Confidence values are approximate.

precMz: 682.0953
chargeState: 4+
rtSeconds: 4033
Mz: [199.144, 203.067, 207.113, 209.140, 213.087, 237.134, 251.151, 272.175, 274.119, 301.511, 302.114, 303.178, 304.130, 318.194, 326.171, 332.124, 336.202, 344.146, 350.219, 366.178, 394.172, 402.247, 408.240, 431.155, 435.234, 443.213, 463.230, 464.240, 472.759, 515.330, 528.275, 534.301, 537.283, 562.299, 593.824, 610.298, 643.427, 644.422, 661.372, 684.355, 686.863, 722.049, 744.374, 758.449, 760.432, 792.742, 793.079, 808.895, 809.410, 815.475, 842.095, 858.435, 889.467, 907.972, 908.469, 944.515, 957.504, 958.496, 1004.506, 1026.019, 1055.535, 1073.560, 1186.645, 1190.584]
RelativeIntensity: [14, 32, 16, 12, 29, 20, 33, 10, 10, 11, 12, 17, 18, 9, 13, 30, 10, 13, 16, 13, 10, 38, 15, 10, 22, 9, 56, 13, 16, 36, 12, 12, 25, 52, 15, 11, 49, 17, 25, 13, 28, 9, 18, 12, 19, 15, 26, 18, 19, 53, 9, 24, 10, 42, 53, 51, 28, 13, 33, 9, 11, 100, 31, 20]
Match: DSFPDLHVVVEDWIEEGDKIVQR (very strong)
Modified residues: none
Formula: C122H185N31O40
Calculated monoisotopic mass: 2724.3395 Da
Error: +4.6 ppm
Bond coverage: 19 of 22
Neutral mass: 2724.352 Da
Order taken from the database: D1-S2, P4-D5, Q22-R23
Labelled peaks: 199.144 = internal VV, 203.067 = b2, 209.140 = internal HV-CO, 213.087 = internal PD, 237.134 = internal HV, 251.151 = internal LH, 274.119 = internal DW-CO, 302.114 = internal DW, 303.178 = y2, 326.171 = internal PDL, 332.124 = b3-H2O, 336.202 = internal HVV, 344.146 = internal VED, 350.219 = internal LHV, 366.178 = internal DLH, 402.247 = y3, 408.240 = y7(2+), 431.155 = internal EDW, 443.213 = internal VVED, 463.230 = internal PDLH, 472.759 = y8(2+), 515.330 = y4, 528.275 = y9-H2O(2+), 537.283 = y9(2+), 562.299 = internal PDLHV, 593.824 = y10(2+), 643.427 = y5, 684.355 = y17(3+), 686.863 = y11(2+), 722.049 = y18(3+), 744.374 = y12(2+), 758.449 = y6, 792.742 = y20(3+), 793.079 = y20(3+) M+1, 808.895 = y13(2+), 815.475 = y7, 858.435 = y14(2+), 907.972 = y15(2+), 908.469 = y15(2+) M+1, 944.515 = y8, 957.504 = y16(2+), 1026.019 = y17(2+), 1055.535 = y9-H2O, 1073.560 = y9, 1186.645 = y10

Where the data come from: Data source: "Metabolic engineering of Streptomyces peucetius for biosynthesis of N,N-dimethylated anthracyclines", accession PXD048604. The sample under study is from Streptomyces peucetius subsp. caesius. Peptides were generated by digestion with trypsin. Instrument: Q Exactive HF (fragmentation by HCD).